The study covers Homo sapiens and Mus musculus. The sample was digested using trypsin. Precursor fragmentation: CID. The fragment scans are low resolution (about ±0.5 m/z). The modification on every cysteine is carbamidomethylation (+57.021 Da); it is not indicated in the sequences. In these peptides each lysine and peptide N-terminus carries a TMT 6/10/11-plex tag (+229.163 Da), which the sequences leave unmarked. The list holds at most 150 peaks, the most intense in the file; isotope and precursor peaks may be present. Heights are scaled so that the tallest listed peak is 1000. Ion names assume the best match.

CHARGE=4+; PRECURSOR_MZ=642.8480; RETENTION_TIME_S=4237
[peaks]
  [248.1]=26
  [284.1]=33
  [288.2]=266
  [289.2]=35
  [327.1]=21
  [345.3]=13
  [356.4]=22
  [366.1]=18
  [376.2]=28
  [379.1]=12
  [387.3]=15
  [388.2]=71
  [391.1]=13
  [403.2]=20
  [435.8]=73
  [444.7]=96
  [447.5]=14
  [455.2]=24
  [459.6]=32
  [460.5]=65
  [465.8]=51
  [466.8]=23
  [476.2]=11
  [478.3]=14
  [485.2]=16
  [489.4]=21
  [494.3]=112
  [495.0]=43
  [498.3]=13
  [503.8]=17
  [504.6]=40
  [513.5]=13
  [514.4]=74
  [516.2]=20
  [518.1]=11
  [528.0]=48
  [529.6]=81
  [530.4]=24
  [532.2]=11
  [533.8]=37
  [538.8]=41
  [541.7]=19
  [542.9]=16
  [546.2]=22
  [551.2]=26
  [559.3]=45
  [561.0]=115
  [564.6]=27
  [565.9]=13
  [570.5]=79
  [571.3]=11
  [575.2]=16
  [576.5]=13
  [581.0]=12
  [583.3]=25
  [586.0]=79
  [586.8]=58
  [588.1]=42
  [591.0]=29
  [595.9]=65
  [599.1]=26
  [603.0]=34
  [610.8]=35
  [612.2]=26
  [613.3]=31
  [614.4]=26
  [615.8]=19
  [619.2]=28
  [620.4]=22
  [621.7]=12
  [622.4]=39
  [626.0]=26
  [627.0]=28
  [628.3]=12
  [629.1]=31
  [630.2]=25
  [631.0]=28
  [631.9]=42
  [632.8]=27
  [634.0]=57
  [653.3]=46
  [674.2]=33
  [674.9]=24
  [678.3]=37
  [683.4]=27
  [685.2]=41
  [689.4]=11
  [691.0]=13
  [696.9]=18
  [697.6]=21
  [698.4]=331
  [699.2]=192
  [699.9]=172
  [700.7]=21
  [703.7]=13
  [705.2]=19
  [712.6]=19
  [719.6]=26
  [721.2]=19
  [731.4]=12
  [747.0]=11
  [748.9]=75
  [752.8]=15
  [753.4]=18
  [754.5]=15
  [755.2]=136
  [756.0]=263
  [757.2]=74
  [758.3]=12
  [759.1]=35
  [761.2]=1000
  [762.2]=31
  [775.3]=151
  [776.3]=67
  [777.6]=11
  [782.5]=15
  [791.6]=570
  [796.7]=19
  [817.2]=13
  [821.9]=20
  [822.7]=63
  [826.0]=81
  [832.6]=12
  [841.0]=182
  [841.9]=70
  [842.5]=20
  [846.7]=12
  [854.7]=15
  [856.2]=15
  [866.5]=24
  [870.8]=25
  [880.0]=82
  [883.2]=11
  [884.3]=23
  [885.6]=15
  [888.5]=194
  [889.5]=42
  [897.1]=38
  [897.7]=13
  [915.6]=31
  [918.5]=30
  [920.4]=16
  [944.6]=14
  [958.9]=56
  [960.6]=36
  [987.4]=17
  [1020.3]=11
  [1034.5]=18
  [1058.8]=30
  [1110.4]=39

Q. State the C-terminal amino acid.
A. R, arginine.

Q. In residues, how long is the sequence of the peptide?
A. It contains 21 residues.

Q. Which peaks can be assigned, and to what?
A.
  288.2 y2
  653.3 y5
  918.5 y8
  756.0 y13++
  791.6 y14++
  841.0 y15++
  561.0 y15+++
  559.3 b3
  775.3 b5
  888.5 b6
  444.7 b6++
  494.3 b7++
  826.0 b13++
  761.2 b19+++
  698.4 y19-H2O+++
  776.3 b5 13C
  889.5 b6 13C

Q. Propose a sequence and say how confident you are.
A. DITDTLVAINIHDGAHHLDLR, high

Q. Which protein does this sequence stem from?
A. Lysosomal Pro-X carboxypeptidase (Prcp, Q7TMR0, Mus musculus), residues 438 to 458.

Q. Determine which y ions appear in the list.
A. y2, y5, y8, y13, y14 and y15.

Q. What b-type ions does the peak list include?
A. b3, b5, b6, b7, b13 and b19.

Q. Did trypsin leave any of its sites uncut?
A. Zero missed sites.